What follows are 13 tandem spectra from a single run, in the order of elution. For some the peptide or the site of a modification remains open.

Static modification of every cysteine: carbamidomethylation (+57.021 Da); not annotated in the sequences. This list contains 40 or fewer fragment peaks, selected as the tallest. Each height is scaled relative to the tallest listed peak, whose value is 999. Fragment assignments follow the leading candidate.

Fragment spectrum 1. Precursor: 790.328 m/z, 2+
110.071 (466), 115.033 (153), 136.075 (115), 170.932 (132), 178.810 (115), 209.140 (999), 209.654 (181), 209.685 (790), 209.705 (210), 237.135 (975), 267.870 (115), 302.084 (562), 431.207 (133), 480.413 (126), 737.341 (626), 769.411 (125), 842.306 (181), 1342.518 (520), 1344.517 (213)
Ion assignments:
mz,ion
737.34,y6
1342.52,y11
237.14,b2 +HV
842.31,b7
209.14,a2
110.07,Imm-H
136.08,Imm-Y
First choice: HVNTDCDPSNYEK isolated at M+1 (confidence 0.60)

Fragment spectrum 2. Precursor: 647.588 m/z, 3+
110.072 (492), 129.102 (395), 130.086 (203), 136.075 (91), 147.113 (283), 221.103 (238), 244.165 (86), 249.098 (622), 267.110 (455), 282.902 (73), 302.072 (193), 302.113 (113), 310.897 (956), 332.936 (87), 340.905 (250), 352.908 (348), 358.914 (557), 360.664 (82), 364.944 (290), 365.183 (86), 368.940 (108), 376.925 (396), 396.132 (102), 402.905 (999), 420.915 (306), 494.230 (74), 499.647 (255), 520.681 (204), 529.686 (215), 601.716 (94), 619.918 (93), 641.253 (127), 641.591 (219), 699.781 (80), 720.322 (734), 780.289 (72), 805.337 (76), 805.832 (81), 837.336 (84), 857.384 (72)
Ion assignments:
mz,ion
147.11,y1 +K
365.18,y3 +MS
494.23,y4 +E
720.32,y6 +PE
360.66,y6++
857.38,y7 +H
699.78,y11++
837.34,y13++ +M[+15.9949]Q
267.11,b2 +EH
129.10,y1-H2O
130.09,y1-NH3
249.10,b2-H2O
396.13,b3-H2O
601.72,b9-H2O++
641.25,precursor-H2O+++
110.07,Imm-H
136.08,Imm-Y
641.59,precursor-H2O+++ iso1
First choice: EHM[+15.9949]QYCMSHPEEMSK isolated at M+1 (confidence 0.90); else EHMQYCM[+15.9949]SHPEEMSK isolated at M+1 (confidence 0.10)
Same sequence; the site is what is uncertain.
Elemental formula: C78H118N22O28S4
Source protein: Vesicle-associated membrane protein 727 (VAMP727, Q9M376)
Organism: Arabidopsis thaliana

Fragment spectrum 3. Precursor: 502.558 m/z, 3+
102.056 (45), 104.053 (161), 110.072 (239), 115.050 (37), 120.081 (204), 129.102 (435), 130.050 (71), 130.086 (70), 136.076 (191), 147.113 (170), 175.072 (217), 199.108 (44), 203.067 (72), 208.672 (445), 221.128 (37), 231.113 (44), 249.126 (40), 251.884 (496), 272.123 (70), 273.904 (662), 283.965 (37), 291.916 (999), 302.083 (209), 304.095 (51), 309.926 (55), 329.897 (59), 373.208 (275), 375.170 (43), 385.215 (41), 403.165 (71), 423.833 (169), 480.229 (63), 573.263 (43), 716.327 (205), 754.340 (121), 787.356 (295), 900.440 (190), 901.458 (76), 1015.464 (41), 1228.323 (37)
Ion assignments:
mz,ion
147.11,y1 +K
385.22,y3 +HT
716.33,y6 +SDE
787.36,y7 +A
900.44,y8 +I
203.07,b2 +DS
129.10,y1-H2O
130.09,y1-NH3
249.13,y4-NH3++
175.07,a2
272.12,internal DGV
304.10,internal MDG
403.17,internal MDGV
102.06,Imm-E
104.05,Imm-M
110.07,Imm-H
First choice: DSMDGVIASDEHTK isolated at M+1 (confidence 0.90)
Elemental formula: C60H97N17O26S

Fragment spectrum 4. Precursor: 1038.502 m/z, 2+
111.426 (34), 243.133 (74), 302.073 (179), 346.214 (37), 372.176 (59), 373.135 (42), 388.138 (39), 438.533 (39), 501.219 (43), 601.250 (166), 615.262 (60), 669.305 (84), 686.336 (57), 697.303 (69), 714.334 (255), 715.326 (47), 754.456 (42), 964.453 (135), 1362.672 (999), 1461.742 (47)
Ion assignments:
mz,ion
964.45,y10
1362.67,y14
1461.74,y15 +V
243.13,b2 +IE
372.18,b3 +E
501.22,b4 +E
615.26,b5 +N
714.33,b6 +V
697.30,b6-NH3
686.34,a6
373.14,internal EEN
388.14,internal EEE
First choice: IEEENVPTTVDSGAADTTVK (confidence 0.90)
Elemental formula: C86H142N22O37

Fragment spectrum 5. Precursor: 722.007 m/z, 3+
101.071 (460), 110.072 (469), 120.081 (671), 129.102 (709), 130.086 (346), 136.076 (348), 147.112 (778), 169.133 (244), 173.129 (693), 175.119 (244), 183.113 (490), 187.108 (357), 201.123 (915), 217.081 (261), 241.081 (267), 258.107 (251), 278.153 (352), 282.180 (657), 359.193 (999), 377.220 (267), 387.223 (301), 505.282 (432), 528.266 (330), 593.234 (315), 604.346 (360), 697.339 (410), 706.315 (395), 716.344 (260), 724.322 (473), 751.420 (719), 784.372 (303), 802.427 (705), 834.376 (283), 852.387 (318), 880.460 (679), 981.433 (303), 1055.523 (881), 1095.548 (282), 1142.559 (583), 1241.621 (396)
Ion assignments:
mz,ion
147.11,y1 +K
278.15,y2 +M
377.22,y3 +V
505.28,y4 +Q
604.35,y5 +V
751.42,y6 +F
880.46,y7 +E
1095.55,y9 +SQ
724.32,b6
852.39,b7 +Q
981.43,b8 +E
129.10,y1-H2O
130.09,y1-NH3
241.08,b2-H2O
593.23,b5-H2O
706.32,b6-H2O
834.38,b7-H2O
217.08,internal ES
258.11,internal QE
101.07,Imm-Q
110.07,Imm-H
120.08,Imm-F
First choice: EESHQLQESSQEFVQVMK isolated at M+1 (confidence 0.99)
Elemental formula: C91H143N25O34S

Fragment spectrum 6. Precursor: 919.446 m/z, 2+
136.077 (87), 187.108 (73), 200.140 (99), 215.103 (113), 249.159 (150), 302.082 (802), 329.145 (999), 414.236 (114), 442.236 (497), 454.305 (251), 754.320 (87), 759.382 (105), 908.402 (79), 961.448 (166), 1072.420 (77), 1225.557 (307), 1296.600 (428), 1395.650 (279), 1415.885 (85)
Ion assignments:
mz,ion
759.38,y6
961.45,y8 +SD
1225.56,y10 +TY
1296.60,y11 +A
1395.65,y12 +V
215.10,b2 +DV
329.15,b3 +N
442.24,b4 +I
187.11,a2
414.24,a4
136.08,Imm-Y
First choice: DVNIVATYSDHYGNIR isolated at M+1 (confidence 0.90)
Elemental formula: C80H121N23O27

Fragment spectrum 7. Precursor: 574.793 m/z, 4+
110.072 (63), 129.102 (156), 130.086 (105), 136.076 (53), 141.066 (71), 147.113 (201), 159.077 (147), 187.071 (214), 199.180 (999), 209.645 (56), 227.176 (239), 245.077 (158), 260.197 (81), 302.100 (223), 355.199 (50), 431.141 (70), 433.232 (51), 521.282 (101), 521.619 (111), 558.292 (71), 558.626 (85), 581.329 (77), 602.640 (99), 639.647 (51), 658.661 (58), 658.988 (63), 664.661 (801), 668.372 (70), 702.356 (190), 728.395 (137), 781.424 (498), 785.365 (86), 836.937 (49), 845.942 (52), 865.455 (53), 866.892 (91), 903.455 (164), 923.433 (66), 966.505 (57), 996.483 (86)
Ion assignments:
mz,ion
147.11,y1 +K
260.20,y2 +I
129.10,y1-H2O
130.09,y1-NH3
136.08,Imm-Y
First choice: LSRFVDQNPRYDNCISAIK (confidence 0.35)

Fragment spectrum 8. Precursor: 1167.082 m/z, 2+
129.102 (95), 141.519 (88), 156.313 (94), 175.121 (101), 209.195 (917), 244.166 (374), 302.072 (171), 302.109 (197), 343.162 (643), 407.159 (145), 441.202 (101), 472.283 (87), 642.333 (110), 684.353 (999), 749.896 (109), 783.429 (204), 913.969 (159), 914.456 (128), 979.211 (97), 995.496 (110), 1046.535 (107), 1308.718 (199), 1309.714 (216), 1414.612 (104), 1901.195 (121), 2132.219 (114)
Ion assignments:
mz,ion
244.17,y2 +PK
472.28,y4 +DL
684.35,y6 +PD
783.43,y7 +V
1308.72,y12
343.16,b3 +VNE
129.10,y1-H2O
407.16,internal NEY
441.20,internal PDDL
1309.71,y12 iso1
First choice: VNEYPVSSM[+15.9949]PSDLIVPDDLPK isolated at M+2 (confidence 0.90)
Elemental formula: C103H163N23O36S

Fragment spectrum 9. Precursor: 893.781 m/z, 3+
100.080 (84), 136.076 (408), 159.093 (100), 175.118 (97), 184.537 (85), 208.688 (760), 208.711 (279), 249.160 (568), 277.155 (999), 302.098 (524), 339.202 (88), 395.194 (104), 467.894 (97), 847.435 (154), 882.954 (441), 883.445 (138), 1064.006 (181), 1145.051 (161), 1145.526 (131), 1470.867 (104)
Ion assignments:
mz,ion
175.12,y1 +R
847.44,y14++
882.95,y15++ +A
1145.05,y19++
277.16,b2 +YL
249.16,a2
136.08,Imm-Y
First choice: YLIYDM[+15.9949]VAINGQSVVERPFYER isolated at M+1 (confidence 0.60)

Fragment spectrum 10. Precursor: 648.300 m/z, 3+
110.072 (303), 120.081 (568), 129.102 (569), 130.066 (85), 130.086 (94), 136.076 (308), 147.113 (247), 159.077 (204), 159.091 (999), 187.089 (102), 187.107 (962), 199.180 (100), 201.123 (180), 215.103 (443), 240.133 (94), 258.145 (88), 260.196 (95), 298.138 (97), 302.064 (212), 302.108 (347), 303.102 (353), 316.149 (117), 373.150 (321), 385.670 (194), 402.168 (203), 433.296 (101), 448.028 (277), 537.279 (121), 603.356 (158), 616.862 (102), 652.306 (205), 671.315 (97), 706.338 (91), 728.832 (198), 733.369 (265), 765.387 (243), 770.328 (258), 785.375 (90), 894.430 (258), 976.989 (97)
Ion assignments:
mz,ion
770.33,y6
385.67,y6++
671.32,y11++
728.83,y12++ +D
785.38,y13++ +L
373.15,b3 +DAW
706.34,y6-CH4SO
159.08,a2
298.14,internal LDS-H2O
316.15,internal LDS
136.08,Imm-Y
159.09,Imm-W
First choice: DAWLDSIEKNPMYM[+15.9949]GR isolated at M+1 (confidence 0.40); else DAWLDSIEKNPM[+15.9949]YMGR isolated at M+1 (confidence 0.35)
Same sequence; the site is what is uncertain.

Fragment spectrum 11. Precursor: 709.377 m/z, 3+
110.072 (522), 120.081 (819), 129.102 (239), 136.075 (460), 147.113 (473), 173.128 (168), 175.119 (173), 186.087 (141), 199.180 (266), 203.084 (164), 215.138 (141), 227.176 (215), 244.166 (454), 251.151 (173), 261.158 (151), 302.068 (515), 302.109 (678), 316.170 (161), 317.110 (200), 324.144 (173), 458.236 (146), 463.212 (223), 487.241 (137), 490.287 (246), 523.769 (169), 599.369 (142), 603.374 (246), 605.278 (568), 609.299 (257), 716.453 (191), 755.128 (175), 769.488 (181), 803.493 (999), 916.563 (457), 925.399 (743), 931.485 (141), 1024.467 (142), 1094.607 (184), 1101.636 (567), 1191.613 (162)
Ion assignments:
mz,ion
147.11,y1 +K
490.29,y4 +TEI
603.37,y5 +L
716.45,y6 +L
803.49,y7 +S
916.56,y8 +L
251.15,b2 +HL
609.30,b5 +ETQ
925.40,b8 +SND
1024.47,b9 +V
605.28,b11++ +NA
129.10,y1-H2O
186.09,internal NA
199.18,internal LL-CO
215.14,internal LT
227.18,internal LL
317.11,internal SND
110.07,Imm-H
First choice: HLETQSNDVNALSLLTEIK isolated at M+1 (confidence 0.99)
Elemental formula: C91H153N25O33

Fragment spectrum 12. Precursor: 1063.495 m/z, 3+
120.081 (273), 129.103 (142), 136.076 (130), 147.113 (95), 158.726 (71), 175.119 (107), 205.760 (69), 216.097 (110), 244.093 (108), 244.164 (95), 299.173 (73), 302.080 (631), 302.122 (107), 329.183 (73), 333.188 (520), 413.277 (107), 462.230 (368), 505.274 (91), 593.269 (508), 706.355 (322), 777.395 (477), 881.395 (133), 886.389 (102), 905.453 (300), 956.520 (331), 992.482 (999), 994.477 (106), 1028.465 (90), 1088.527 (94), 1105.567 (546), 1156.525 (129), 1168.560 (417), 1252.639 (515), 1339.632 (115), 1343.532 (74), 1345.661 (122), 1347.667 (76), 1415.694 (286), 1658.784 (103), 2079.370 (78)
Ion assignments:
mz,ion
175.12,y1 +R
333.19,y3 +GT
462.23,y4 +E
593.27,y5 +M
706.36,y6 +I
777.40,y7 +A
905.45,y8 +Q
992.48,y9 +S
1105.57,y10 +I
1252.64,y11 +F
1415.69,y12 +Y
1658.78,y14 +NE
505.27,b4
881.40,b8
1028.47,b9 +F
1156.53,b10 +Q
886.39,b16++
1088.53,y10-NH3
120.08,b2-H2O++
216.10,internal SQ
244.09,internal NE
329.18,internal ISQ
136.08,Imm-Y
First choice: KQFTSSSDFQADSVNEYFISQAIMEGTR isolated at M+2 (confidence 0.99)
Elemental formula: C138H208N36O49S

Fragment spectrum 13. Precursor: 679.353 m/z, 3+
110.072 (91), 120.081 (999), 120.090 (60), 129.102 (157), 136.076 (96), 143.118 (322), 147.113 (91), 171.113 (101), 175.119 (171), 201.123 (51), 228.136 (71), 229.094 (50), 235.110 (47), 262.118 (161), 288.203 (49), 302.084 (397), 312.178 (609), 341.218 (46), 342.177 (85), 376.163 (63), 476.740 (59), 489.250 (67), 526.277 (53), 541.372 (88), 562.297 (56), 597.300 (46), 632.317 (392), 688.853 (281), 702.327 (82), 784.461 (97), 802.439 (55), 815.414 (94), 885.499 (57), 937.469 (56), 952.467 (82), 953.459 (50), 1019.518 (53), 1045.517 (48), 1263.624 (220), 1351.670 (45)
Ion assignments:
mz,ion
175.12,y1 +R
312.18,y2 +H
702.33,y5 +FQD
815.41,y6 +I
952.47,y7 +H
476.74,y7++
526.28,y8++ +V
1263.62,y10 +PD
632.32,y10++
688.85,y11++ +L
171.11,b2 +GI
143.12,a2
228.14,internal NL
229.09,internal NN
262.12,internal FN
341.22,internal NLL
342.18,internal NNL
376.16,internal FNN
562.30,internal PDVHI
110.07,Imm-H
120.08,Imm-F
First choice: GIFNNLLPDVHIFQDHR isolated at M+1 (confidence 0.55); else GIFN[+0.9840]NLLPDVHIFQDHR (confidence 0.20); else GIFNN[+0.9840]LLPDVHIFQDHR (confidence 0.20)
Deamidation and a 13C precursor both add about 1 Da.

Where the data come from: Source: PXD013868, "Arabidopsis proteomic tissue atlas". The biological material was derived from Arabidopsis thaliana. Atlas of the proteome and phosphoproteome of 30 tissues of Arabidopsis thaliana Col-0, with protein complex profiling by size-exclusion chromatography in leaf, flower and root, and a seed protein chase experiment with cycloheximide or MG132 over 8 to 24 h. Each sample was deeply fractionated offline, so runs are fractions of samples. Sample details: strain: Columbia-0; genotype: wild type. Digestion was done with trypsin. The peptide ions were fragmented by HCD; the mass spectrometer was Q Exactive HF.